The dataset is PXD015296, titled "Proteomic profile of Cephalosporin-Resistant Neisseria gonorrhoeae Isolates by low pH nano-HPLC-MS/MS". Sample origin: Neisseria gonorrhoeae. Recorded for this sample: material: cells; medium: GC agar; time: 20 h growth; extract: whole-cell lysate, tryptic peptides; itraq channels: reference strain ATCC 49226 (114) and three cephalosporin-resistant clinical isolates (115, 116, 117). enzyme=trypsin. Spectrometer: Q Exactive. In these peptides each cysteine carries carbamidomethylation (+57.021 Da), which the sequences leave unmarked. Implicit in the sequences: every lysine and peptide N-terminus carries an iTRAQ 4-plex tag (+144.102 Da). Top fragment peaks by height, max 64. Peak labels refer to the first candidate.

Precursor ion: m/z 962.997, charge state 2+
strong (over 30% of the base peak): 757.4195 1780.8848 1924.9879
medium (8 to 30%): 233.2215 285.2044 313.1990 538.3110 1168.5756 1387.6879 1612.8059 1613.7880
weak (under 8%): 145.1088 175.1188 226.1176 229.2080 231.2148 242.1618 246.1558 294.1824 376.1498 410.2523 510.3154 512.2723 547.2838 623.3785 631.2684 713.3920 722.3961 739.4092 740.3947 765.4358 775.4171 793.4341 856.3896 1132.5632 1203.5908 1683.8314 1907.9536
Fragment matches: y(1) = 175.1188, y(2) = 246.1558, y(5) = 547.2838, y(7) = 757.4195, y(10) = 1132.5632, y(11) = 1203.5908, y(13) = 1387.6879, y(15) = 1612.8059, y(16) = 1683.8314, b(1) = 242.1618, b(2) = 313.1990, b(3) = 410.2523, b(4) = 538.3110, b(6) = 722.3961, b(7) = 793.4341, b(10) = 1168.5756, y(7)-18 = 739.4092, y(7)-17 = 740.3947, b(7)-18 = 775.4171, a(2) = 285.2044, a(4) = 510.3154, a(7) = 765.4358, prec = 1924.9879, int. PQ = 226.1176, int. PYD = 376.1498, int. PLTAE = 512.2723, int. PSAPYD = 631.2684, intact tag = 145.1088
Sequences that fit:
1. PAPQPSAPYDPLTAEAR, secure
Cleavages seen: 10 of 16; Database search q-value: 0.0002; Protein: Bifunctional (P)ppGpp synthetase II and guanosine-3',5'-bis pyrophosphate 3'-pyrophosphohydrolase (spoT, A0AAQ1E6N3); Protein's organism: Neisseria gonorrhoeae; Precursor neutral mass: 1923.979 Da